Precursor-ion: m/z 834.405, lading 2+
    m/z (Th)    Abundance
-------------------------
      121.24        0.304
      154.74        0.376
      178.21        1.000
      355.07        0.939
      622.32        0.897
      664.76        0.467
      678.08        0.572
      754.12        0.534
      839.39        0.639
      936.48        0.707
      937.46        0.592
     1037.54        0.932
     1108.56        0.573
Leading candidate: NATSWATGLGSPYQSK
Estimated confidence: 0.90
Mods: none
Source protein: Anaphase-promoting complex subunit 1 (LOC113503926, A0A7E5WM81)
Observed mass: 1666.795 Da
Order not shown by the fragments: N1-W5, G8-S11, P12-K16
Explained peaks: 1037.54 [y10] | 622.32 [y5] | 936.48 [y9] | 1108.56 [y11]

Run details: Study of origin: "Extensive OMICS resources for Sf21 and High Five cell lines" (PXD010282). The study's record names Spodoptera frugiperda and Trichoplusia ni. Cleaved with trypsin. The software merged each recognised isotope cluster into one peak at charge 1.